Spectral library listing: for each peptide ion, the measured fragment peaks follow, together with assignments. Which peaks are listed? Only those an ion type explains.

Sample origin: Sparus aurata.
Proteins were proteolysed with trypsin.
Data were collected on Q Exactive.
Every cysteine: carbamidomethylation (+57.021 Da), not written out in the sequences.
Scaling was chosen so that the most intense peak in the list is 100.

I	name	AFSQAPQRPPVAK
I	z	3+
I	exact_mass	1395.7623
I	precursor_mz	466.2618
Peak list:
mz=101.071 int=10 = Q immonium, mz=120.080 int=100 = F immonium, mz=129.102 int=23 = y1-H2O, mz=130.086 int=10 = y1-NH3, mz=143.117 int=3 = internal VA-CO, mz=147.112 int=17 = y1, mz=171.112 int=3 = internal VA, mz=172.107 int=2 = internal QA-CO, mz=191.117 int=55 = a2, mz=197.128 int=5 = internal PV,
mz=200.102 int=3 = internal QA, mz=200.138 int=3 = y2-H2O, mz=201.122 int=4 = y2-NH3, mz=216.097 int=34 = internal SQ, mz=218.149 int=13 = y2, mz=219.112 int=12 = b2, mz=226.117 int=2 = internal PQ, mz=287.133 int=9 = internal SQA, mz=382.218 int=4 = internal PQR, mz=446.770 int=22 = y8(2+),
mz=453.254 int=2 = internal APQR, mz=482.288 int=12 = y9(2+), mz=511.321 int=7 = y5, mz=537.807 int=4 = y10-NH3(2+), mz=546.318 int=2 = y10(2+), mz=589.833 int=19 = y11(2+), mz=663.365 int=2 = y12(2+), mz=667.424 int=2 = y6, mz=675.390 int=4 = internal PQRPPV, mz=795.480 int=3 = y7,
mz=892.531 int=33 = y8, mz=963.569 int=12 = y9
//
Match probability: 0.99

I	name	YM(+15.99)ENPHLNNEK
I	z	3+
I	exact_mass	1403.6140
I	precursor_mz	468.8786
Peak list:
mz=102.056 int=15 = E immonium, mz=110.072 int=11 = H immonium, mz=129.103 int=22 = y1-H2O, mz=130.087 int=14 = y1-NH3, mz=136.076 int=100 = Y immonium, mz=147.113 int=17 = y1, mz=247.108 int=7 = b2-CH4SO, mz=258.145 int=5 = y2-H2O, mz=377.696 int=9 = y6(2+), mz=426.223 int=11 = y7(2+),
mz=504.242 int=9 = y4, mz=617.327 int=15 = y5, mz=736.368 int=18 = y6-H2O, mz=754.386 int=8 = y6, mz=851.438 int=13 = y7
//
Match probability: 0.99

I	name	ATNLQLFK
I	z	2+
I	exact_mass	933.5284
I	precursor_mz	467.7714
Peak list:
mz=74.060 int=42 = T immonium, mz=84.045 int=15 = Q-NH3 immonium, mz=84.081 int=23 = K-NH3 immonium, mz=86.097 int=74 = L/I immonium, mz=87.055 int=38 = N immonium, mz=101.071 int=34 = Q immonium, mz=120.080 int=49 = F immonium, mz=129.102 int=36 = y1-H2O, mz=130.086 int=27 = y1-NH3, mz=145.096 int=100 = a2,
mz=147.112 int=61 = y1, mz=155.081 int=21 = b2-H2O, mz=173.091 int=56 = b2, mz=198.086 int=6 = internal TN-H2O, mz=200.138 int=21 = internal NL-CO, mz=214.154 int=6 = internal LQ-CO, mz=216.097 int=13 = internal TN, mz=228.133 int=11 = internal NL, mz=242.148 int=18 = internal LQ, mz=269.123 int=12 = b3-H2O,
mz=276.168 int=6 = y2-H2O, mz=287.133 int=10 = b3, mz=294.179 int=46 = y2, mz=329.179 int=7 = internal TNL, mz=355.232 int=7 = internal LQL, mz=356.190 int=31 = internal NLQ, mz=389.216 int=5 = internal QLF, mz=407.263 int=32 = y3, mz=517.311 int=6 = y4-H2O, mz=518.293 int=14 = y4-NH3,
mz=535.321 int=20 = y4, mz=648.404 int=25 = y5, mz=745.419 int=9 = y6-NH3, mz=762.446 int=43 = y6, mz=863.493 int=6 = y7
//
Match probability: 0.99